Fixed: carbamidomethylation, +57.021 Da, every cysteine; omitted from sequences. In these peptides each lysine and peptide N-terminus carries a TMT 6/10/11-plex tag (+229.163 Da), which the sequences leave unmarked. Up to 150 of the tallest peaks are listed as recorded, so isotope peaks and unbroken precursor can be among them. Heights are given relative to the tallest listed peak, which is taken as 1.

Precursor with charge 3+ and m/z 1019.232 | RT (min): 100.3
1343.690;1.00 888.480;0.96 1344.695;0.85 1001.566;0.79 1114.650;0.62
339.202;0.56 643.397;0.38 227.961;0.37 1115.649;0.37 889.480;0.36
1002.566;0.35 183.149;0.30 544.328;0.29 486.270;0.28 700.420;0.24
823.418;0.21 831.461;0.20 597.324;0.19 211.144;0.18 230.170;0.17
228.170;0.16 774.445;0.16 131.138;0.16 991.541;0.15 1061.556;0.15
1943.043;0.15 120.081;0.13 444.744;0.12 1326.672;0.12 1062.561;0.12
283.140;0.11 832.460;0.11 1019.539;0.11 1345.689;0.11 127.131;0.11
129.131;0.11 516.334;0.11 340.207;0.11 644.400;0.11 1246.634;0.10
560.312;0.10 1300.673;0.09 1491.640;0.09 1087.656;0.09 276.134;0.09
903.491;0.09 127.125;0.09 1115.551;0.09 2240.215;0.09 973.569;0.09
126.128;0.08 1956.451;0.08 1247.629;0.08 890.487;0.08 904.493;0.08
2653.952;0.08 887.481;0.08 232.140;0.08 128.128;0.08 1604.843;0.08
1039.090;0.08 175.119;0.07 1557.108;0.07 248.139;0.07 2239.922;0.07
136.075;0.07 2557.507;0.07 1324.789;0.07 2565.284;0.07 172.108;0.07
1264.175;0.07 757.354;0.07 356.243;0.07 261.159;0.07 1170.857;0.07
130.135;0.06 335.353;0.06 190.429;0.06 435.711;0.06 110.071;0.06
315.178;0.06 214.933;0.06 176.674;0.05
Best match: SNLVGMGIIPLQFLPGQSAETLNLTGR
Conf.: 99%
PTMs: only the fixed ones | Chemical formula: C133[13C]4H228N35[15N]O40S | Monoisotopic mass: 3054.6739 Da | Explained intensity: 77% | Cleavages seen: 16 of 26 | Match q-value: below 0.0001 | Measured neutral mass: 3054.674 Da
Peaks accounted for:
immonium F	120.081
tag reporter	126.128
tag reporter	127.125
tag reporter	127.131
tag reporter	128.128
tag reporter	129.131
tag reporter	130.135
tag reporter	131.138
y1	175.119
IP-28 internal	183.149
IP internal	211.144
intact tag	230.170
y2	232.140
QF-28 internal	248.139
FL internal	261.159
QF internal	276.134
PGQ internal	283.140
y3-18	315.178
PLQ internal	339.202
PLQ internal iso1	340.207
PLQF internal	486.270
a3	516.334
b3	544.328
y5	560.312
b4	643.397
b4 iso1	644.400
b5	700.420
y7	774.445
b6	831.461
b6 iso1	832.460
b7	888.480
b7 iso1	889.480
b7 iso2	890.487
y8	903.491
y8 iso1	904.493
a8	973.569
b8	1001.566
b8 iso1	1002.566
y10	1061.556
y10 iso1	1062.561
b9	1114.650
b9 iso1	1115.649
y12	1246.634
y12 iso1	1247.629
b11	1324.789
y13-17	1326.672
y13	1343.690
y13 iso1	1344.695
y13 iso2	1345.689

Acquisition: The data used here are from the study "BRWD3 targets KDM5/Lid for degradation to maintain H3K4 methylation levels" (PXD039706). Taxon: Drosophila melanogaster. Sample details: material: embryos; time: 18-24 h after egg laying; extract: anti-HA immunoprecipitation; mixed conditions: BRWD3-HA IP and Oregon-R control IP, 3 replicates each. Digestion: trypsin. For these measurements the instrument was Orbitrap Fusion and fragmentation was done by HCD.